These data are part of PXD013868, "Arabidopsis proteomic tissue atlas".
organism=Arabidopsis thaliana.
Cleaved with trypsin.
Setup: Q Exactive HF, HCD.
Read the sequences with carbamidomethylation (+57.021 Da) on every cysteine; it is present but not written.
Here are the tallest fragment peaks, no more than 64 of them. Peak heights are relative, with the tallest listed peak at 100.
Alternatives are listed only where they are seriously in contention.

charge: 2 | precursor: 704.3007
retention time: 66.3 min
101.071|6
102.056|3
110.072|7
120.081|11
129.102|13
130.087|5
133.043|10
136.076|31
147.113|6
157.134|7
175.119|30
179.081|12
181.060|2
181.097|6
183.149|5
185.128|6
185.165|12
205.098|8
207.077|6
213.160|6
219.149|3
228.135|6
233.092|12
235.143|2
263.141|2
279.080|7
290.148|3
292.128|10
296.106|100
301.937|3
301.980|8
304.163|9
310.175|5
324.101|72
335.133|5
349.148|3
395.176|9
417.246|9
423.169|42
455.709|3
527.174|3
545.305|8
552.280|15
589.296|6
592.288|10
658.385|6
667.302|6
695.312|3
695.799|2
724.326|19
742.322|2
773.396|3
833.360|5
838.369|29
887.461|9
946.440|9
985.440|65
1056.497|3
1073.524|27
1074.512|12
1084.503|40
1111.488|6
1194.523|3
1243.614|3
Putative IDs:
#1 CYVFNGDYVDR: 99%
Chemical formula: C62H86N16O20S
Share of listed intensity explained: 61%
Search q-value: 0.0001
Protein match: Serine/threonine-protein phosphatase 7 (PP7, Q9FN02)
Species: Arabidopsis thaliana
Order not fixed by the main ion series: C1-Y2, Y8-V9
Marked peaks: imm F at 120.081; a1 at 133.043; imm Y at 136.076; y1 at 175.119; internal-YV-CO at 235.143; internal-YV at 263.141; y2 at 290.148; a2 at 296.106; b2 at 324.101; a3 at 395.176; b3 at 423.169; y4 at 552.280; y5 at 667.302; y6 at 724.326; y7 at 838.369; y8 at 985.440; y9 at 1084.503